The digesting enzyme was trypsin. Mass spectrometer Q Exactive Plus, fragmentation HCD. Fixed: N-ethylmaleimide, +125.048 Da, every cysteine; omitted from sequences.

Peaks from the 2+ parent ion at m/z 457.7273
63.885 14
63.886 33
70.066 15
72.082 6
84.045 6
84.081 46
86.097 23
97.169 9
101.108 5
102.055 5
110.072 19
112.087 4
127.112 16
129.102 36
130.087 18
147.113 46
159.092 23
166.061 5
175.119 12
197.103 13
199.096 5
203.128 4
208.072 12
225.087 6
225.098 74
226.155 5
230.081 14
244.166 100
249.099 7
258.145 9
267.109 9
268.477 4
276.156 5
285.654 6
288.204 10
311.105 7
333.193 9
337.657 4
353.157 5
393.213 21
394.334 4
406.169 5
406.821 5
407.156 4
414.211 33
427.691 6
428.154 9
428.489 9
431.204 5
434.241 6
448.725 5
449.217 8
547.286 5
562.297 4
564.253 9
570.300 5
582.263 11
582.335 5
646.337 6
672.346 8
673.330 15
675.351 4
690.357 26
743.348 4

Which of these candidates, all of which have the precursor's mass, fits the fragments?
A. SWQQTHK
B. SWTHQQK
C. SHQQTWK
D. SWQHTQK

Choose C, SHQQTWK. Matching b and y ions: 2 for A, 2 for B, 9 for C and 2 for D.

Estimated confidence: 99%
Fragment annotation: 84.045 imm(Q-NH3) | 84.081 imm(K-NH3) | 101.108 imm(K) | 110.072 imm(H) | 129.102 y1-H2O | 130.087 y1-NH3 | 147.113 y1 | 159.092 imm(W) | 197.103 a2 | 225.098 b2 | 333.193 y2 | 353.157 b3 | 414.211 y6^2+ | 434.241 y3 | 448.725 p-H2O^2+ | 449.217 p-NH3^2+ | 562.297 y4 | 564.253 b5-H2O | 582.263 b5 | 672.346 y5-H2O | 673.330 y5-NH3 | 690.357 y5